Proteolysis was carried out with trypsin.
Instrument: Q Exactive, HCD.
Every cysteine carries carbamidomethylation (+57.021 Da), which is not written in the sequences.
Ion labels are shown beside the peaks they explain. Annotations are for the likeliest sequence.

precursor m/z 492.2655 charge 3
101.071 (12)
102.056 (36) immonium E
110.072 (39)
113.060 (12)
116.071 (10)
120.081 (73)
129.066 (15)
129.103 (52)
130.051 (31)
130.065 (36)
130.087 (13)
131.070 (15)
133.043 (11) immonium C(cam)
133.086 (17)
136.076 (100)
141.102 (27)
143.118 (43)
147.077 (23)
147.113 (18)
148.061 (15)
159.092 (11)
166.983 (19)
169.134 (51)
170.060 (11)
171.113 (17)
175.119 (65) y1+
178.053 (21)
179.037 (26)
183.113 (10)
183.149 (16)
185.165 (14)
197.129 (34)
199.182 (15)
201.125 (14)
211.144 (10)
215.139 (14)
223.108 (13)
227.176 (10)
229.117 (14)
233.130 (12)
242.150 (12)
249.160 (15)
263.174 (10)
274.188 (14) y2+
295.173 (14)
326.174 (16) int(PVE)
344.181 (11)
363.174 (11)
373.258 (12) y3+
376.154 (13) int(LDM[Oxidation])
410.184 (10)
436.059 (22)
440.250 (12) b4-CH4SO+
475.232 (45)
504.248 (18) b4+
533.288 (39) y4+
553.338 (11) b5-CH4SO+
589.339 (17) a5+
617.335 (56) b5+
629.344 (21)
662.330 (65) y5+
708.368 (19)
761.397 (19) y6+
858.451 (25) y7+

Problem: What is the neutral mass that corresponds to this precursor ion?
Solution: 1473.775 Da, obtained as 3 × (m/z − 1.00728).

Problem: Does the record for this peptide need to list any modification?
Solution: Yes, this peptide carries oxidation on M4.

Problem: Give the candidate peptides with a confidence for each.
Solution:
1. KLDM[Oxidation]IPVECVVR, probability 0.99